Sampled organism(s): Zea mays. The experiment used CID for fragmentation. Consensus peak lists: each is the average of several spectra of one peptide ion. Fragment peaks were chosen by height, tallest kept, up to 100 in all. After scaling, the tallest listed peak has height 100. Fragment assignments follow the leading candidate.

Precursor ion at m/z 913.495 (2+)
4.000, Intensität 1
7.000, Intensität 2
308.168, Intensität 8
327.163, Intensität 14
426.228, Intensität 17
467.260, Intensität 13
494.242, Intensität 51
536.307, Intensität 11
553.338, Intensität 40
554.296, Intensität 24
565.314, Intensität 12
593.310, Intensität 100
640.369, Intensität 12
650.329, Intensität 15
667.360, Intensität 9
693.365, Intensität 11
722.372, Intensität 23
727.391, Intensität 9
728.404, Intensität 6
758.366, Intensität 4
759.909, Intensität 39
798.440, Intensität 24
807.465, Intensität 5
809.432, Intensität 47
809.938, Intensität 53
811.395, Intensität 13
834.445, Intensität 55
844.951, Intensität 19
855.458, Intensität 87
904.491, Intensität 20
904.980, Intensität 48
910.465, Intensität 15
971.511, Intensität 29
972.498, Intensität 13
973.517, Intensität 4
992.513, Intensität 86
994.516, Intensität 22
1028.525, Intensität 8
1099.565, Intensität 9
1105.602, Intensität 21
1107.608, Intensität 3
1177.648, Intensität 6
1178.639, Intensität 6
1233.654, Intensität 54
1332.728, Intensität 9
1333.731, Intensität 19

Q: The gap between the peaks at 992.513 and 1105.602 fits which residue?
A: Gap: 113.089 | Match: leucine or isoleucine (L/I) | Residue mass: 113.084

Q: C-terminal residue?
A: Arginine (R)

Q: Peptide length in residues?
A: Residue count: 18.

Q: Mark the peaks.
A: 553.338 y5 | 640.369 y6 +S | 727.391 y7 +S | 798.440 y8 +A | 855.458 y9 +G | 992.513 y10 +H | 1105.602 y11 +L | 1233.654 y13 +GA | 1332.728 y14 +V | 759.909 y15^2+ +W | 809.432 y16^2+ +V | 844.951 y17^2+ +A | 308.168 b3 +HAV | 494.242 b4 +W | 593.310 b5 +V | 650.329 b6 +G | 834.445 b8 +AL | 971.511 b9 +H | 1028.525 b10 +G | 1099.565 b11 +A | 536.307 y5-NH3 | 565.314 a5 | 904.491 p-H2O^2+ | 904.980 p-NH3^2+ | 728.404 y7 isotope | 809.938 y16^2+ isotope | 972.498 b9 isotope | 973.517 b9 2nd isotope

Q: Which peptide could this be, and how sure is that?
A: HAVWVGALHGASSPPLAR
Confidence: near certain